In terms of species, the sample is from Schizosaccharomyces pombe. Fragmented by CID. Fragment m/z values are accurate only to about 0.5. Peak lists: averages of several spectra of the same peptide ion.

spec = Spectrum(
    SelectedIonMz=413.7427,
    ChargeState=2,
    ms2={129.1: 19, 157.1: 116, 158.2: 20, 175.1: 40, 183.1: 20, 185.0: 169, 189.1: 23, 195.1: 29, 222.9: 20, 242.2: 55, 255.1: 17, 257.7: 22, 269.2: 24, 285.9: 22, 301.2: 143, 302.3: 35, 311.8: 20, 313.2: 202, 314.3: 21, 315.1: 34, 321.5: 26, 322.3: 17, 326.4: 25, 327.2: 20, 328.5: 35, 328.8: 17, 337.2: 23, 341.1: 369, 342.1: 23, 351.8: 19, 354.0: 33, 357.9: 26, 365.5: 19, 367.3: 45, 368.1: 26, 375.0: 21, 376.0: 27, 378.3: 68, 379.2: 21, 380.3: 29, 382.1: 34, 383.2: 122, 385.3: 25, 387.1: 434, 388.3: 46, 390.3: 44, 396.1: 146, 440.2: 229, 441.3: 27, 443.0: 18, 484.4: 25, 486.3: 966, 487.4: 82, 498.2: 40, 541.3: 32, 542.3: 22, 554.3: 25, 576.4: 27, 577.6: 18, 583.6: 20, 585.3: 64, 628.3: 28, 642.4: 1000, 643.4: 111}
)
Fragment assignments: 175.1 (y1); 387.1 (y3); 486.3 (y4); 585.3 (y5); 642.4 (y6); 185.0 (b2); 242.2 (b3); 341.1 (b4); 440.2 (b5); 157.1 (a2 or y1-H2O); 388.3 (y3 isotope); 441.3 (b5 isotope); 487.4 (y4 isotope); 643.4 (y6 isotope)
Proposed sequence: ALGVVPDR, 99%
PTMs: none | Elemental formula: C36H63N11O11 | Matched intensity: 67% | Organism: Schizosaccharomyces pombe | Residues whose order the peaks leave open: A1-L2, P6-D7